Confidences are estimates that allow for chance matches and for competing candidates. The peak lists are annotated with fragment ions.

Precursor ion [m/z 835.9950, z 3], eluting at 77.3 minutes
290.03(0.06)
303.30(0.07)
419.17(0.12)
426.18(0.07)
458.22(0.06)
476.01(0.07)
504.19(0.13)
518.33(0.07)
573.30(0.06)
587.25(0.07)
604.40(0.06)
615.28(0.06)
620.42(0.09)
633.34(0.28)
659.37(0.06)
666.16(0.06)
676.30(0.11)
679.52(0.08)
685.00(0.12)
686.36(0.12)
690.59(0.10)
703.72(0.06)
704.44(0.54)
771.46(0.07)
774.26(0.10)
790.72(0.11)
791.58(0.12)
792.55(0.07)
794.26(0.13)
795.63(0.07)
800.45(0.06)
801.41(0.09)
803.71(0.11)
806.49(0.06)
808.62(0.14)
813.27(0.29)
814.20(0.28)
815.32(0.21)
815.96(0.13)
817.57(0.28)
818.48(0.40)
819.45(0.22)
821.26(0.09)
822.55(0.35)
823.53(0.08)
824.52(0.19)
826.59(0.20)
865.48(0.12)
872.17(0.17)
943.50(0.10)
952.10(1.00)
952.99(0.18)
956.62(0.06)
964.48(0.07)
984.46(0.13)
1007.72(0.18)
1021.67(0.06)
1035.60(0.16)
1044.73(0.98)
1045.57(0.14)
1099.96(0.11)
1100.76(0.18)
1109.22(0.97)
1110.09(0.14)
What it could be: unknown
Observed mass: 2504.963 Da

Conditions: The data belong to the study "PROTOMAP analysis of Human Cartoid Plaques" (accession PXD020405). The sample derives from Homo sapiens. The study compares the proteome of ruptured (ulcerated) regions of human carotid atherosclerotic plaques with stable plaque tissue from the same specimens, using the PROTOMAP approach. Conditions of this sample: material: carotid atherosclerotic plaque tissue; clinical group: carotid atherosclerosis; method: SDS-PAGE in-gel tryptic digest, label-free LC-MS/MS; fraction: gel band 4. Peptides were generated by digestion with trypsin. Fragmentation was carried out by CID. Expect fragment mass errors of up to 0.5 m/z.